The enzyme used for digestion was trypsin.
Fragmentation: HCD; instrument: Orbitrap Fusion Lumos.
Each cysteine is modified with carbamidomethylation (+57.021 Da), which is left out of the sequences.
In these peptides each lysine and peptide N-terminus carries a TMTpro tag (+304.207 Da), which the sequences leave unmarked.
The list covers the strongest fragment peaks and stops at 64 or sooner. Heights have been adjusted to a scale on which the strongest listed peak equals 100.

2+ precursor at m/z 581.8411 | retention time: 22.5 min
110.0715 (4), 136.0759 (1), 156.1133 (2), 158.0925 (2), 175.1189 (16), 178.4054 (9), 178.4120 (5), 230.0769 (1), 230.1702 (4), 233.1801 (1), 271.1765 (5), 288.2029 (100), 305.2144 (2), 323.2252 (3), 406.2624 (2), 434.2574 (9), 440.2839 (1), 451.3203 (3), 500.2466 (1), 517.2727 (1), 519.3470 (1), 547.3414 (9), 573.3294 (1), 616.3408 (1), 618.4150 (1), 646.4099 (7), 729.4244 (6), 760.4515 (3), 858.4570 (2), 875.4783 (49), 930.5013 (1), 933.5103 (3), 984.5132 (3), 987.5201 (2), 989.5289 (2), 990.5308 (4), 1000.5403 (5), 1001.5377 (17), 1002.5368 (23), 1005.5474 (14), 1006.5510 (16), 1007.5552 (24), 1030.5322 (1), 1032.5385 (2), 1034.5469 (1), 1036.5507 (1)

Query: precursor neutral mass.
Using (m/z − 1.00728) × 2, the mass is 1161.668 Da.

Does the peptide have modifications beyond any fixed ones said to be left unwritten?
Modifications to report: none.

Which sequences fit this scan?
ELVNDIR
Conf.: firm, 99%

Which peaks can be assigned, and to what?
y1-NH3 = 158.0925 | y1 = 175.1189 | int. ND = 230.0769 | y2-NH3 = 271.1765 | y2 = 288.2029 | cleaved tag = 305.2144 | a1 = 406.2624 | b1 = 434.2574 | y4-NH3 = 500.2466 | y4 = 517.2727 | a2 = 519.3470 | b2 = 547.3414 | precursor-NH3^2 = 573.3294 | y5 = 616.3408 | a3 = 618.4150 | b3 = 646.4099 | y6 = 729.4244 | b4 = 760.4515 | b5-NH3 = 858.4570 | b5 = 875.4783

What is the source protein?
Rho GTPase-activating protein 29 (ARHGAP29, Q52LW3), residues 47 to 53.

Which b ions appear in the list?
b1, b2, b3, b4 and b5.

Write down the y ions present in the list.
y1, y2, y4, y5 and y6.

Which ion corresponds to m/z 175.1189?
The annotation at m/z 175.1189 is y1, which stands for the last residue (R), charge 1+.